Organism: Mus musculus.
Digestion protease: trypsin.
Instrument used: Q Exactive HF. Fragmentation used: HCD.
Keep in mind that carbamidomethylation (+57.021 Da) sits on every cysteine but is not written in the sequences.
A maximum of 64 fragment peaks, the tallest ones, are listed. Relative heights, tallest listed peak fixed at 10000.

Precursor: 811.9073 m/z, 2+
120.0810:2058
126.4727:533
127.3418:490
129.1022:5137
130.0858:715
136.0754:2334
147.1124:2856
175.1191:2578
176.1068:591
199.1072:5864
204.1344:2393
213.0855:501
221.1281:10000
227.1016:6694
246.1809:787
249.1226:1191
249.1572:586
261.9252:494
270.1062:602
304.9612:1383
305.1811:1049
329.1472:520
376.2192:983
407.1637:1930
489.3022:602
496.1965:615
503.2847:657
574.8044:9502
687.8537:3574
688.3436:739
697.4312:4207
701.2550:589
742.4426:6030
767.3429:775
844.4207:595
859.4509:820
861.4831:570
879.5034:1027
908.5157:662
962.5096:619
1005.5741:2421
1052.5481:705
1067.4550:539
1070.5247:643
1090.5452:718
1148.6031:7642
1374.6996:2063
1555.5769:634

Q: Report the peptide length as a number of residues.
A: 16 amino acid residues.

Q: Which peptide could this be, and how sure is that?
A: TFPEPGDHPGVLATGK
Est. probability: 99%

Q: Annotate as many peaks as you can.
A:
m/z 221.13: a2
m/z 574.80: y12++
m/z 1148.60: y12
m/z 227.10: internal PE
m/z 742.44: y8
m/z 199.11: internal PE-CO
m/z 129.10: y1-H2O
m/z 687.85: y14++
m/z 147.11: y1
m/z 204.13: y2
m/z 1374.70: y14
m/z 120.08: imm F
m/z 407.16: internal PGDH
m/z 249.12: b2
m/z 305.18: y3
m/z 879.50: y9
m/z 376.22: y4
m/z 130.09: y1-NH3
m/z 489.30: y5
m/z 270.11: internal PGD